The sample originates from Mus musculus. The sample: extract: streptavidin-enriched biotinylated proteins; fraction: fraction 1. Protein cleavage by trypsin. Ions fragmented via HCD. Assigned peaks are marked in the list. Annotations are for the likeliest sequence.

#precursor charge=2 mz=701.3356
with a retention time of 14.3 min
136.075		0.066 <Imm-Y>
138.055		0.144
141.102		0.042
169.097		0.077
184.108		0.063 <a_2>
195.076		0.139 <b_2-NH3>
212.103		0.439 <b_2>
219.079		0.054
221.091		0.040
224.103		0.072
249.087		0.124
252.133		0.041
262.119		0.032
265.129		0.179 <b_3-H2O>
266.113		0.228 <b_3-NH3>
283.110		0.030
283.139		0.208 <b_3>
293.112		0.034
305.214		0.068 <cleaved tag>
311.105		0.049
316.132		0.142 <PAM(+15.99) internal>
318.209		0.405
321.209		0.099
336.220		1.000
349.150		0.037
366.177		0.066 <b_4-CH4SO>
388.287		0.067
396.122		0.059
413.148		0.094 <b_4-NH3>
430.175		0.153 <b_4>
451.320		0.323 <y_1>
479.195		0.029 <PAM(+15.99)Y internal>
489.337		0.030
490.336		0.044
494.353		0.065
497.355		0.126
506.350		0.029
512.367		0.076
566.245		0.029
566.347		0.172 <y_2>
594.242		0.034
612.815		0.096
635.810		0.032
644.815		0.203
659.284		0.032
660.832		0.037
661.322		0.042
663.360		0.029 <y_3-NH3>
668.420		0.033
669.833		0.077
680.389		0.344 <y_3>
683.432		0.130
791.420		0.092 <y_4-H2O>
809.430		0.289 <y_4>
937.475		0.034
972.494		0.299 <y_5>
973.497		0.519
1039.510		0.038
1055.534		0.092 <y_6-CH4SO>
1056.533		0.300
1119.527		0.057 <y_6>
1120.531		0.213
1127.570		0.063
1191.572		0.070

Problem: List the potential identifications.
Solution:
  NPAM(+15.99)YENDK(+304.21) 99%

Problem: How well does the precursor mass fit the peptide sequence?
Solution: The error is 0.0 ppm, given a calculated m/z of 701.3356.

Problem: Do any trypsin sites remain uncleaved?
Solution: There are none.

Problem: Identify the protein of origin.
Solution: Cytochrome b-c1 complex subunit 8 (Uqcrq, Q9CQ69), residues 74 to 82.